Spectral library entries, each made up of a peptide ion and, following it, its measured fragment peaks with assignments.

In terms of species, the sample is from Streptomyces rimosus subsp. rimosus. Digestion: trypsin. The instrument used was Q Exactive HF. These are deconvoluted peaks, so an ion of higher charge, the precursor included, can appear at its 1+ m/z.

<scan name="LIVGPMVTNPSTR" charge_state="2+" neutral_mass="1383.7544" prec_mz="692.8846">
<peak_mz>101.071 102.056 104.054 110.072 120.081 127.087 128.107 129.103 136.076 153.102 155.082 157.098 157.134 171.077 172.117 173.129 175.120 183.114 185.092 185.129 185.165 191.083 193.098 197.129 199.181 201.106 201.124 213.160 215.140 217.082 217.138 227.176 229.101 229.120 235.119 238.119 239.176 242.151 249.091 254.149 256.129 258.130 270.182 272.172 286.122 298.141 309.193 316.151 326.244 328.169 330.168 348.158 357.198 367.162 373.221 383.266 385.190 429.221 443.226 456.266 460.253 484.261 486.239 486.307 543.261 557.266 574.296 579.803 615.350 627.314 675.344 728.430 755.403 774.411 774.889 843.460 883.432 905.453 980.509 980.517 984.502 985.481 999.475 1002.506 1041.528 1042.497 1059.529 1077.573 1114.536 1140.541 1158.597 1188.605 1206.615 1211.556 1324.638 1364.678 1443.724 1461.736 1530.756 1780.943</peak_mz>
<intensity>11 13 59 27 34 45 37 35 32 31 101 29 72 15 21 71 65 30 20 29 26 17 14 15 692 69 77 14 13 20 94 569 102 13 11 15 12 14 18 61 22 28 50 26 84 60 46 61 29 46 27 29 83 20 12 34 84 14 45 28 233 31 20 23 14 20 156 13 16 23 623 48 26 422 35 47 15 176 22 26 22 16 14 869 39 29 999 276 13 37 551 15 23 176 31 42 47 194 16 15</intensity>
<assignment>"" "" "imm(M)" "" "" "internal GP-CO" "" "internal VG-CO" "" "" "internal GP" "internal VG" "" "" "" "internal VT-CO" "y1" "internal VT-H2O" "internal PS" "" "internal IV-CO" "" "" "" "a2" "internal PM-CO" "internal VT" "internal IV" "" "" "" "b2" "internal PM" "" "" "" "" "" "" "internal VGP" "" "" "internal IVG" "" "internal GPM" "" "" "" "b3" "internal PMV" "" "" "" "" "" "b4" "internal VGPM" "internal PMVT" "y4-NH3" "" "y4" "" "" "" "internal PMVTN" "y5-NH3" "y5" "y11++" "" "" "y6" "" "" "y7" "" "" "" "y8" "" "" "y9-H2O" "y9-NH3" "" "y9" "" "y10-NH3" "y10" "" "" "" "y11" "" "" "" "" "" "" "" "" ""</assignment>
</scan>
Estimated confidence: 0.99

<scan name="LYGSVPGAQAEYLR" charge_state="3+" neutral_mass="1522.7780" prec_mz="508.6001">
<peak_mz>110.072 115.087 120.081 127.087 129.103 130.087 136.076 141.103 143.118 147.113 155.082 157.134 158.093 169.097 169.134 171.113 173.093 175.119 177.102 181.109 183.112 183.150 185.128 185.166 187.108 187.145 191.088 191.118 197.129 200.103 201.087 201.124 205.098 209.104 211.145 219.114 226.119 228.135 229.118 243.145 246.180 249.098 249.160 267.109 271.177 276.135 277.159 288.204 290.113 308.171 318.183 338.147 339.205 351.213 354.178 379.203 381.223 389.182 402.244 403.199 409.220 430.278 451.271 480.290 492.281 501.315 514.255 515.332 520.277 580.310 583.298 600.375 630.358 651.347 656.344 674.351 697.438 701.400 702.401 712.341 731.435 732.421 733.404 762.382 779.403 789.448 806.417 814.482 826.479 850.435 890.443 903.466 907.466 919.492 963.538 1004.518 1015.554 1034.575 1204.682 1408.776</peak_mz>
<intensity>607 50 633 85 123 62 482 68 142 138 242 53 52 56 85 202 167 468 69 73 45 149 51 64 127 40 87 43 90 45 220 238 121 226 71 66 187 39 73 47 52 47 252 117 74 203 54 81 53 93 54 90 60 39 77 86 145 58 55 60 329 55 176 50 42 141 43 127 54 227 62 68 126 465 48 48 999 102 115 113 63 99 39 125 166 141 140 158 368 44 72 47 191 41 376 418 563 280 93 184</intensity>
<assignment>"" "" "" "" "" "" "imm(Y)" "" "" "" "" "" "y1-NH3" "" "" "" "" "y1" "" "" "" "" "" "" "" "" "" "" "" "" "" "" "" "" "" "" "internal PGA" "" "" "" "" "" "a2" "" "y2-NH3" "" "b2" "y2" "" "" "" "" "" "" "internal PGAQ" "" "" "" "" "b4-H2O" "" "" "y3" "" "a5" "" "" "" "b5" "y4" "" "" "" "y5" "b7-H2O" "b7" "" "" "" "" "" "" "" "y6-NH3" "y6" "" "" "" "" "y7" "y8-NH3" "" "y8" "" "" "y9" "" "" "" ""</assignment>
</scan>
Estimated confidence: 0.99

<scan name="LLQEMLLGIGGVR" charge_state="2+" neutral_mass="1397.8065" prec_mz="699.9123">
<peak_mz>101.072 102.056 104.053 110.072 115.087 120.081 129.103 130.087 136.076 143.118 147.113 155.082 157.134 158.093 159.092 169.098 169.134 171.113 171.150 173.093 173.129 175.120 183.113 183.150 185.129 185.165 187.072 197.129 199.108 199.145 199.181 200.139 201.124 212.103 213.088 213.161 215.139 227.103 227.176 228.135 230.114 233.129 240.099 241.081 242.150 243.133 258.109 261.124 270.181 285.159 294.183 300.155 312.227 332.161 339.204 355.233 366.219 371.196 372.124 374.170 388.231 389.147 415.196 433.210 445.274 457.210 473.279 484.280 485.209 501.315 502.233 541.311 544.342 558.338 598.290 615.314 631.344 643.391 644.375 671.420 681.329 709.377 773.418 784.508 814.487 822.474 886.497 913.532 915.547 935.548 973.489 998.518 1015.552 1016.613 1026.568 1027.545 1044.591 1154.619 1154.637 1172.648</peak_mz>
<intensity>408 118 72 188 39 271 173 62 188 89 111 44 41 40 70 55 54 129 243 50 157 302 60 49 41 96 71 61 43 165 497 98 135 50 43 67 57 63 245 74 72 144 74 50 138 52 237 217 84 59 80 69 39 190 43 147 50 116 97 49 292 72 57 78 74 58 41 83 152 128 100 41 46 999 71 79 51 46 74 675 39 76 46 542 81 85 87 41 542 54 48 54 74 112 50 59 634 121 312 399</intensity>
<assignment>"imm(Q)" "imm(E)" "imm(M)" "" "" "" "" "" "" "internal LG-CO" "" "" "" "y1-NH3" "" "" "" "internal LG" "" "" "" "y1" "" "" "" "" "" "" "" "" "a2" "" "" "" "" "" "" "" "b2" "internal GIG" "internal QE-CO" "" "internal QE-H2O" "" "internal LQ" "" "internal QE" "" "" "" "" "" "" "" "" "b3" "" "internal LQE" "" "" "y4" "internal QEM" "" "" "" "" "" "b4" "" "y5" "internal LQEM" "y6-NH3" "" "y6" "b5-NH3" "b5" "" "" "" "y7" "" "" "" "y8" "" "" "" "" "y9" "" "" "" "" "" "" "" "y10" "" "y11-H2O" "y11"</assignment>
</scan>
Estimated confidence: 0.99

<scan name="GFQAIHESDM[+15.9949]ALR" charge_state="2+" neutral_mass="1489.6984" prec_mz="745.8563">
<peak_mz>106.045 110.072 112.087 120.081 129.103 130.087 133.043 136.076 141.102 147.113 155.082 157.109 158.093 169.097 172.108 175.119 177.103 181.098 185.092 185.165 191.083 195.088 197.129 200.104 201.124 205.098 208.108 213.087 213.160 222.124 244.166 251.151 252.134 254.147 272.168 279.134 293.114 329.128 333.156 344.149 359.173 387.156 391.183 400.235 404.194 442.278 462.220 468.256 472.256 478.234 485.285 489.284 506.276 512.267 515.256 517.280 518.283 533.259 544.266 579.786 602.809 626.338 643.816 644.333 654.337 705.349 708.338 717.352 727.418 728.316 728.393 755.359 773.379 783.379 789.390 832.381 837.380 876.424 910.438 956.447 957.458 973.473 974.440 985.429 1023.525 1087.525 1094.555 1158.562 1159.549 1205.599 1222.621 1265.572 1268.599 1296.594 1426.710 1449.683 1472.679 1661.764 1971.839 1989.884</peak_mz>
<intensity>33 148 42 107 145 28 46 175 35 61 32 28 35 35 35 291 163 53 54 41 79 47 33 87 30 131 65 52 34 34 52 29 29 42 28 32 55 40 550 43 28 26 37 37 561 168 41 72 31 30 32 35 73 39 33 89 121 85 33 63 43 32 28 153 102 41 173 28 53 50 74 29 302 77 103 53 259 26 999 35 35 205 877 31 226 104 159 76 34 145 48 59 128 31 549 244 399 184 39 175</intensity>
<assignment>"" "imm(H)" "imm(R-NH3)" "imm(F)" "" "" "" "" "" "" "" "y1-H2O" "y1-NH3" "" "" "y1" "a2" "" "" "" "" "" "" "" "" "b2" "" "" "" "" "" "" "" "" "" "" "" "" "b3" "" "" "" "" "" "b4" "y4-CH4SO" "" "" "" "" "" "a5" "y4" "y9-CH4SO++" "" "b5" "" "" "y9++" "y10++" "" "" "y11++" "" "b6" "" "y6" "y12++" "" "" "" "" "y7-CH4SO" "b7" "" "" "y7" "" "y8-CH4SO" "" "" "" "y8" "" "y9-CH4SO" "y9" "" "y10" "" "" "y11-CH4SO" "" "y11-H2O" "" "" "" "" "" "" ""</assignment>
</scan>
Estimated confidence: 0.99